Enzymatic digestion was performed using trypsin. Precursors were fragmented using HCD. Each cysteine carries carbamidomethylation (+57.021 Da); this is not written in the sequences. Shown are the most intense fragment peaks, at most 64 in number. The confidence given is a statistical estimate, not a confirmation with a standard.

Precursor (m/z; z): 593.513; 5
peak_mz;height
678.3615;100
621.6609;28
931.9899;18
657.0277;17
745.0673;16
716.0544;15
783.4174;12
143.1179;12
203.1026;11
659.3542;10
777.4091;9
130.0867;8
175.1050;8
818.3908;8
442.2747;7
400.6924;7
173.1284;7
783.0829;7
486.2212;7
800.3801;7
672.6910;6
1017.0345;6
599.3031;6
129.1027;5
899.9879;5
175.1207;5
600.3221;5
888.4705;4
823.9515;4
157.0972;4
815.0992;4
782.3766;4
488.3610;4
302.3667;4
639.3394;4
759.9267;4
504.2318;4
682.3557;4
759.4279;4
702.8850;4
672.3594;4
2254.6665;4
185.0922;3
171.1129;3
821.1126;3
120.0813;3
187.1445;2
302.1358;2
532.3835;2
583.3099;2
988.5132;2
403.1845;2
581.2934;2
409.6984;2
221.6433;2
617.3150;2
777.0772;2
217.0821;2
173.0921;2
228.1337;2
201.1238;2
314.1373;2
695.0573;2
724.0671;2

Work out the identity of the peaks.
175.1207 y(1)+
702.8850 y(11)++
759.4279 y(12)++
823.9515 y(13)++
888.4705 y(14)++
931.9899 y(15)++
621.6609 y(15)+++
659.3542 y(16)+++
1017.0345 y(17)++
678.3615 y(17)+++
716.0544 y(18)+++
745.0673 y(19)+++
783.0829 y(20)+++
203.1026 b(2)+
403.1845 b(4)+
504.2318 b(5)+
617.3150 b(6)+
818.3908 b(8)+
777.0772 b(21)+++
899.9879 y(15)-CH4SO++
185.0922 b(2)-H2O+
314.1373 b(3)-H2O+
486.2212 b(5)-H2O+
599.3031 b(6)-H2O+
800.3801 b(8)-H2O+
988.5132 parent+++
143.1179 int(LG-CO)
171.1129 int(LG)
173.0921 int(AT)
173.1284 int(SL-CO)
201.1238 int(SL)
217.0821 int(SE)
228.1337 int(LN)
302.1358 int(TEA)
759.9267 y(12)++ isotope
783.4174 y(20)+++ isotope

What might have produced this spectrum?
1. TTEATLNSLGISEELKEKLRDVM(ox)VDR 0.99